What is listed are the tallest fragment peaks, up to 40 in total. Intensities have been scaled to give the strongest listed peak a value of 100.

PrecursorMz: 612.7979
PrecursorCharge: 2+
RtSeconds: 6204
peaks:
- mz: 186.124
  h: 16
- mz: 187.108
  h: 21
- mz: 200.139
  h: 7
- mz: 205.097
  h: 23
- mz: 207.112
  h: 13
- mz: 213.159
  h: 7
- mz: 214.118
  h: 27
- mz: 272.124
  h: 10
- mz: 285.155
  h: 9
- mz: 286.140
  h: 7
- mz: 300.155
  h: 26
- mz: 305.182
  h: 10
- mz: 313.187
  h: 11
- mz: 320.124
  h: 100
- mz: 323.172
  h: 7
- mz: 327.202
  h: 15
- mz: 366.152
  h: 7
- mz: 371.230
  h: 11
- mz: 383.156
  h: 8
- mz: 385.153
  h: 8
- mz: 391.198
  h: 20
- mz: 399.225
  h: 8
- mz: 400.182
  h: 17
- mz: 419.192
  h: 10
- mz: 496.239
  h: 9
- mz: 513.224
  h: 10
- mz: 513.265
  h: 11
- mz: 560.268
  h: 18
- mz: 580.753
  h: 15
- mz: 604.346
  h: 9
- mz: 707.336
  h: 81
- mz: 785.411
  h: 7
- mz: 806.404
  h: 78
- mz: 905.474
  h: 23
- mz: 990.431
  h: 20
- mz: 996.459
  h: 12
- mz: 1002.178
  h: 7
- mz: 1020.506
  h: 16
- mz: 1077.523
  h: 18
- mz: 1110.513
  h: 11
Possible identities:
- FGDVVFN(-nh3)GTSAK, 70%
- something unlisted, 30%
Labelled peaks: 305.182 -> y3, 560.268 -> y6, 707.336 -> y7, 806.404 -> y8, 905.474 -> y9, 1020.506 -> y10, 1077.523 -> y11, 205.097 -> b2, 320.124 -> b3, 419.192 -> b4, 200.139 -> y2-18, 272.124 -> y6-17^2+, 391.198 -> a4

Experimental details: In terms of species, the sample is from Chlorobaculum tepidum TLS. Sample details: material: whole cell lysate; time: 40 hours post incubation. Protein digestion was performed with trypsin. MS2 fragmentation method: HCD.